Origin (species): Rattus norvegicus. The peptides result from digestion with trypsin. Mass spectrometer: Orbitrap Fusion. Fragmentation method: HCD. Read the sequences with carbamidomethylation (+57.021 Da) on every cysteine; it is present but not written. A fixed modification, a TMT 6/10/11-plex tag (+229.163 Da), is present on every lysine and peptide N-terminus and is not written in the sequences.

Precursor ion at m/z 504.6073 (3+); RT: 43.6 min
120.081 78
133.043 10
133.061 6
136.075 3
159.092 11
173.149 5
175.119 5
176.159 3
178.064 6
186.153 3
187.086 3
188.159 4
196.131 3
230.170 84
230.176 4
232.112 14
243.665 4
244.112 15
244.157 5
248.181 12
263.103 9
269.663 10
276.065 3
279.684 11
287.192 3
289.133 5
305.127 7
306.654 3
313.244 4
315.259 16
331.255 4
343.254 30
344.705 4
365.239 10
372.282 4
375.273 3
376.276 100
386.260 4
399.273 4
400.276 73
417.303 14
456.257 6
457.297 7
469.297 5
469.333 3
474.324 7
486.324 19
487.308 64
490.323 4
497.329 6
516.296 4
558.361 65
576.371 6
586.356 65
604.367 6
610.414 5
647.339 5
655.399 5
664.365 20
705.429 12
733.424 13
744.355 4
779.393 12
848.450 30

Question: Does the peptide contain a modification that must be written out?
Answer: None to report.

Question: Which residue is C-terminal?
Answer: K (lysine).

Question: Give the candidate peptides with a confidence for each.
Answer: LGWFDCQK (very strong, 98%)

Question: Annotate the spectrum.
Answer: y1 (376.276) | whole tag (230.170) | immonium F (120.081) | b2 (400.276) | b3 (586.356) | a3 (558.361) | y2-NH3 (487.308) | b1 (343.254) | b5 (848.450) | y3 (664.365) | y2-H2O (486.324) | a1 (315.259) | b4 (733.424) | a4 (705.429) | y4 (779.393) | immonium W (159.092) | immonium C(cam) (133.043) | int. FD (263.103) | y2-NH3²⁺ (244.157) | y3-NH3 (647.339) | a2 (372.282) | int. DC (276.065)